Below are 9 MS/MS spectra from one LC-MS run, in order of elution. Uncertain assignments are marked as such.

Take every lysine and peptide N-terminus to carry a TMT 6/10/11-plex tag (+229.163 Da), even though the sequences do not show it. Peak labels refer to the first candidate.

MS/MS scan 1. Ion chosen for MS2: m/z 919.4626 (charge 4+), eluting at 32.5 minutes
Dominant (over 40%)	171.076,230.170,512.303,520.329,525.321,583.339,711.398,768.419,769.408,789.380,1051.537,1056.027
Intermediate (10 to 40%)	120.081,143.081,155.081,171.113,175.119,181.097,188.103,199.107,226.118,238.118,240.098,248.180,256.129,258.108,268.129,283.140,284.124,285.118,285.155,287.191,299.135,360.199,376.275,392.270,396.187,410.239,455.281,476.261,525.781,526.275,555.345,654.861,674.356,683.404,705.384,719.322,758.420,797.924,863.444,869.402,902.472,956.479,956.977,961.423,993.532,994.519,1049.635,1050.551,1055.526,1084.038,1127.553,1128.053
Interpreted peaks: 226.12 [PAG internal], 230.17 [whole tag], 238.12 [GPT-H2O internal], 256.13 [GPT internal], 283.14 [QGP internal], 284.12 [GPQ(+0.98) internal], 287.19 [b1], 376.28 [y1], 455.28 [b3], 512.30 [b4], 555.35 [a5], 583.34 [b5], 683.40 [a6], 711.40 [b6], 768.42 [b7], 863.44 [y13++], 956.48 [y15++], 956.98 [y15++ M+1], 994.52 [b9], 1051.54 [b10], 1055.53 [y17++], 1056.03 [y17++ M+1], 1084.04 [y18++], 1127.55 [y19++], 1128.05 [y19++ M+1]
Plausible peptides:
1. GPAGAQGPQ(+0.98)GPTGLSGPTGEM(+15.99)GQTGSDGKDGAK at M+2 | tentative, 50%
2. GPAGAQGPQGPTGLSGPTGEM(+15.99)GQTGSDGKDGAK at M+3 | doubtful, 35%

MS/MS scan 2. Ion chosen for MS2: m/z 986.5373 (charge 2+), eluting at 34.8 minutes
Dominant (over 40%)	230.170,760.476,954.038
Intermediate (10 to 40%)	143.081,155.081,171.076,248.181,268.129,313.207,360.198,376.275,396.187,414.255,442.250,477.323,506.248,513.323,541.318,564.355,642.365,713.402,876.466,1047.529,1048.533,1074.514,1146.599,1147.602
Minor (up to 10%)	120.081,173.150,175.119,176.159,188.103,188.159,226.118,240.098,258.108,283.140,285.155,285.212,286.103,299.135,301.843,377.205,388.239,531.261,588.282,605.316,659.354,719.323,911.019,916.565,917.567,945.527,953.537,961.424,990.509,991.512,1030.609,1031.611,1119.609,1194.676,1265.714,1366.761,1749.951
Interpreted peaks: 230.17 [whole tag], 376.28 [y1], 377.21 [b1], 442.25 [b2-CH4SO], 477.32 [y2], 506.25 [b2], 541.32 [b3-CH4SO], 564.36 [y3], 605.32 [b3], 642.37 [b4-CH4SO], 713.40 [b5-CH4SO], 760.48 [y5], 876.47 [b6-CH4SO], 916.57 [y7], 917.57 [y7 M+1], 953.54 [prec-CH4SO++], 954.04 [prec-CH4SO++ M+1], 990.51 [b7-CH4SO], 991.51 [b7-CH4SO M+1], 1030.61 [y8], 1031.61 [y8 M+1], 1047.53 [b8-CH4SO], 1048.53 [b8-CH4SO M+1], 1146.60 [b9-CH4SO], 1147.60 [b9-CH4SO M+1]
Plausible peptides:
1. M(+15.99)EVTAYNGVPVSTK at M+2 | leaning, 75%
2. M(+15.99)EVTAYN(+0.98)GVPVSTK at M+1 | doubtful, 20%

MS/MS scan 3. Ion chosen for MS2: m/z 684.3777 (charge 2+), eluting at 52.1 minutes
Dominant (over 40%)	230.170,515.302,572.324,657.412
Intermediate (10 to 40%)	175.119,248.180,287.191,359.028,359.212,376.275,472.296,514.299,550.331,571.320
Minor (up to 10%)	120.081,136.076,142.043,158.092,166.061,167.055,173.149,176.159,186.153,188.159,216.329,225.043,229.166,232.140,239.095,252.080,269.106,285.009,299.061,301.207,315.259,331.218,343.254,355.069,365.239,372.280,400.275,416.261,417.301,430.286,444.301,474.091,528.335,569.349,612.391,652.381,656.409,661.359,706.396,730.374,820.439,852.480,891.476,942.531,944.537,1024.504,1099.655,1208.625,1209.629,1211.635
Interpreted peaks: 120.08 [imm F], 158.09 [y1-NH3], 175.12 [y1], 230.17 [whole tag], 315.26 [a1], 343.25 [b1], 430.29 [b2], 661.36 [y6], 706.40 [b4], 820.44 [b5], 891.48 [b6], 1024.50 [y9]
Plausible peptides:
1. ISFENAVTTR at M+1 | leaning, 65%

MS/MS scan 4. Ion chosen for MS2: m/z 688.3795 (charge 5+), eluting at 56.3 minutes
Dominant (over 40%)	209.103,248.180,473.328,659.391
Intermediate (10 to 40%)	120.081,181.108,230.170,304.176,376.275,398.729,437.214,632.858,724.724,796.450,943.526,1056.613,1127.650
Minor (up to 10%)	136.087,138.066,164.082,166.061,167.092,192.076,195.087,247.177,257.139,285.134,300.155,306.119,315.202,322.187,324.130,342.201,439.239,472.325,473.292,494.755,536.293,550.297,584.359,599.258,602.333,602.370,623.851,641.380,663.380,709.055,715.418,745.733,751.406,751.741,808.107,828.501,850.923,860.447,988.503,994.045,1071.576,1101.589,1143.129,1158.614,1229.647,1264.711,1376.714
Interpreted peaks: 120.08 [imm F], 230.17 [whole tag], 300.16 [ALD internal], 306.12 [HGE-H2O internal], 324.13 [HGE internal], 342.20 [LDL internal], 376.28 [y1], 398.73 [y5++], 473.33 [y2], 536.29 [y8++], 584.36 [y3-H2O], 602.33 [EKD internal], 602.37 [y3], 641.38 [y4-H2O], 659.39 [y4], 715.42 [LEKD internal], 751.41 [b17+++], 751.74 [b17+++ M+1], 796.45 [y5], 808.11 [b19+++], 943.53 [y6], 1071.58 [y8]
Plausible peptides:
1. HALDLLEKDPSAGGFNQLGAFHGEPK at M+2 | fairly confident, 85%

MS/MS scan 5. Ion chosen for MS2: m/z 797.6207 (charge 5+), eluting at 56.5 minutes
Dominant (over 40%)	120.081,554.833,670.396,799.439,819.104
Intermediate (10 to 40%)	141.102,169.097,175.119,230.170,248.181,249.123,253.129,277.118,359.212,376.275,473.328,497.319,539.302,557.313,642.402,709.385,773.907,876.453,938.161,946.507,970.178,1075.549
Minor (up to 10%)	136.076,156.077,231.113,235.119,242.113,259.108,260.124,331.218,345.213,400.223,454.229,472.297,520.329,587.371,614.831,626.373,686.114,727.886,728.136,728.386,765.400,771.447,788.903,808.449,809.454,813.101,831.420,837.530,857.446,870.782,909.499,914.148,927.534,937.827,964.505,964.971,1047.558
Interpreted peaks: 120.08 [imm F], 141.10 [PA-CO internal], 169.10 [PA internal], 175.12 [y1], 230.17 [whole tag], 249.12 [EF-CO internal], 259.11 [EF-H2O internal], 277.12 [EF internal], 331.22 [a1], 359.21 [b1], 454.23 [PALGD internal], 497.32 [y8++], 539.30 [b3-H2O], 554.83 [y9++], 557.31 [b3], 642.40 [a4], 670.40 [b4], 709.39 [y12++], 765.40 [y13-NH3++], 771.45 [a5], 773.91 [y13++], 799.44 [b5], 819.10 [y19+++], 831.42 [y14++], 837.53 [y7], 857.45 [y20+++], 876.45 [y21+++], 914.15 [y22+++], 937.83 [y23+++], 938.16 [y23+++ M+1], 946.51 [b6], 970.18 [y24+++], 1047.56 [a7], 1075.55 [b7]
Plausible peptides:
1. EPTIEFEPALGDGLKHEDEGHDDRLSHVLIR at M+1 | confident, 99%

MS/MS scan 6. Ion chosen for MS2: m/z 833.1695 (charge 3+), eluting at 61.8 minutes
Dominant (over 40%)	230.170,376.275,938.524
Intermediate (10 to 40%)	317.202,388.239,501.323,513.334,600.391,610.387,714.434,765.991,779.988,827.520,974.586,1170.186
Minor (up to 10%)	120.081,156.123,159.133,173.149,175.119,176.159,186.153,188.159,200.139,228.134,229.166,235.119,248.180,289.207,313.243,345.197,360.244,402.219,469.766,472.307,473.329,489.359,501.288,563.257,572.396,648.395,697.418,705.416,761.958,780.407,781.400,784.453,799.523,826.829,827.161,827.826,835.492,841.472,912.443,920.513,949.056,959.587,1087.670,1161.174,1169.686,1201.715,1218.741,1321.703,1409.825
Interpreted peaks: 120.08 [imm F], 200.14 [NI-CO internal], 228.13 [NI internal], 230.17 [whole tag], 235.12 [PH internal], 289.21 [a1], 317.20 [b1], 360.24 [a2], 376.28 [y1], 388.24 [b2], 469.77 [y7++], 472.31 [NK internal], 473.33 [a3], 501.32 [b3], 513.33 [y2], 563.26 [PGSSPH internal], 572.40 [a4], 600.39 [b4], 610.39 [y3], 648.40 [y8++], 697.42 [y4], 705.42 [y9++], 714.43 [b5], 761.96 [y10++], 779.99 [b10++], 784.45 [y5], 799.52 [a6], 826.83 [prec-H2O+++], 827.16 [prec-NH3+++], 827.52 [b6], 835.49 [y11++], 841.47 [y6], 920.51 [y7-H2O], 938.52 [y7], 949.06 [y13++], 974.59 [b7], 1087.67 [b8], 1201.72 [b9], 1409.83 [y9]
Plausible peptides:
1. SALVNIFINKPGSSPHK at M+1 | confident, 99%

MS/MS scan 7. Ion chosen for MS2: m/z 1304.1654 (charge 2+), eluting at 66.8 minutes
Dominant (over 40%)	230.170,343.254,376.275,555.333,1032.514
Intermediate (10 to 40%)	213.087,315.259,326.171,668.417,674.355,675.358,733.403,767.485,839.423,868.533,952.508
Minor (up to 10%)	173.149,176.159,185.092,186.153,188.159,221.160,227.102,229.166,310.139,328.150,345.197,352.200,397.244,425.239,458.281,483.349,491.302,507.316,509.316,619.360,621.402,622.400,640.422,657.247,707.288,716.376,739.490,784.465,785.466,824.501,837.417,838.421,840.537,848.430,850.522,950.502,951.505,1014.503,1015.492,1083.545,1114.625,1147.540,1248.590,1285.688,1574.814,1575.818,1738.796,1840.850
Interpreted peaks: 185.09 [PS internal], 213.09 [PD internal], 227.10 [PE internal], 230.17 [whole tag], 310.14 [TPE-H2O internal], 315.26 [a1], 326.17 [PDL internal], 328.15 [TPE internal], 343.25 [b1], 376.28 [y1], 425.24 [PDLV internal], 491.30 [y2], 555.33 [b3], 619.36 [y3], 640.42 [a4], 657.25 [PSDNQD internal], 668.42 [b4], 707.29 [PETYTD internal], 716.38 [y4-NH3], 733.40 [y4], 739.49 [a5], 767.49 [b5], 840.54 [a6], 848.43 [y5], 850.52 [b6-H2O], 868.53 [b6], 1014.50 [y7-H2O], 1015.49 [y7-NH3], 1032.51 [y7], 1147.54 [y8], 1248.59 [y9], 1574.81 [b12], 1575.82 [b12 M+1], 1738.80 [y13]
Plausible peptides:
1. LPDLVTPETYTDPSDNQDK at M+1 | confident, 99%

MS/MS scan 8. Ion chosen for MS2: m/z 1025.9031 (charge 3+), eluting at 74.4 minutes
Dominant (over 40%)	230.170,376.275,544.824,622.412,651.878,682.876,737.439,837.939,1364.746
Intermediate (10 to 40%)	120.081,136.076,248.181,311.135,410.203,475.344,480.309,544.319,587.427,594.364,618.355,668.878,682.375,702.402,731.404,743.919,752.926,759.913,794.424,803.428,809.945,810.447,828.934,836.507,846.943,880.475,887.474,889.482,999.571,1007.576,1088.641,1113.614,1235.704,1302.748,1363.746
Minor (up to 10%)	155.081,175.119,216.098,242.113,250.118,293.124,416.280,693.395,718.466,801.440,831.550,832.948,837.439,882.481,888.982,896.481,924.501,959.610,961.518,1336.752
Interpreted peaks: 120.08 [imm F], 136.08 [imm Y], 216.10 [TN internal], 230.17 [whole tag], 376.28 [y1], 416.28 [b3++], 475.34 [y2], 480.31 [b4++], 544.82 [b5++], 587.43 [b1], 594.36 [b6++], 622.41 [y3], 651.88 [b7++], 668.88 [y10-H2O++], 693.40 [b8-H2O++], 702.40 [b8++], 718.47 [b2], 737.44 [y4], 743.92 [b9-H2O++], 752.93 [b9++], 801.44 [b10-NH3++], 809.95 [b10++], 810.45 [b10++ M+1], 831.55 [b3], 836.51 [y5], 880.48 [b12-NH3++], 888.98 [b12++], 889.48 [b12++ M+1], 924.50 [b13++], 959.61 [b4], 999.57 [y6], 1113.61 [y7], 1302.75 [b7], 1336.75 [y10-H2O]
Plausible peptides:
1. KMIQEVDTTNTGAINYVDFVK at M+2 | confident, 99%

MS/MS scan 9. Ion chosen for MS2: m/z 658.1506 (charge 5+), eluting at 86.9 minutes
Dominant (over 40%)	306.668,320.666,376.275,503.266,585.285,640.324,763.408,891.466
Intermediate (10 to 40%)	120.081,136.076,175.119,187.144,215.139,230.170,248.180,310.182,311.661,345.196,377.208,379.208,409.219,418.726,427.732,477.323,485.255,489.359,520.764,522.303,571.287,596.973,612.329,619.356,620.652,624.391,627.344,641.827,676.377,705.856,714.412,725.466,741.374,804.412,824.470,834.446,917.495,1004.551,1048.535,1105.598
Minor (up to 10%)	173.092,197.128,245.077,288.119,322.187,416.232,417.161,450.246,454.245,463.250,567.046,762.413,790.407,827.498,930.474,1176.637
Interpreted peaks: 120.08 [imm F], 173.09 [TA internal], 175.12 [y1], 187.14 [LT-CO internal], 197.13 [LT-H2O internal], 215.14 [LT internal], 230.17 [whole tag], 245.08 [DE internal], 288.12 [TAD internal], 310.18 [y5++], 311.66 [b4-H2O++], 320.67 [b4++], 322.19 [y2], 345.20 [b1], 377.21 [b5++], 379.21 [ALHG internal], 409.22 [y3], 416.23 [b2], 417.16 [TADE internal], 418.73 [b6-H2O++], 427.73 [b6++], 450.25 [QALH internal], 454.25 [b7-H2O++], 463.25 [b7++], 485.26 [b3-H2O], 503.27 [b3], 520.76 [b8++], 522.30 [y4], 585.29 [b9++], 596.97 [b15+++], 612.33 [a4], 619.36 [y5], 620.65 [b16+++], 640.32 [b4], 641.83 [b10++], 676.38 [y6], 705.86 [b11++], 741.37 [b12++], 763.41 [y7], 834.45 [y8], 891.47 [y9], 930.47 [b16++], 1004.55 [y10]
Plausible peptides:
1. DASHLTADEIQALHGALHAVIGASGPLSFR at M+3 | fairly confident, 90%

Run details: Species: Haliotis discus hannai. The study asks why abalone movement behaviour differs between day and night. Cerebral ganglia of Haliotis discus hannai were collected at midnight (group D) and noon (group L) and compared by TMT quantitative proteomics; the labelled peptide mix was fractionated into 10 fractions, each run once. Ganglia lysed in urea/SDS buffer, trypsin digested, desalted, TMT 10-plex labelled, high-pH C18 fractionated into 10 fractions; EASY-nLC 1200 with Q Exactive HF-X, positive DDA, top-40 HCD. Conditions of this sample: run type: fraction series; material: cerebral ganglion; time of day: 00:00 (group D) and 12:00 (group L) mixed in TMT set. enzyme=trypsin. Fragmentation type: HCD.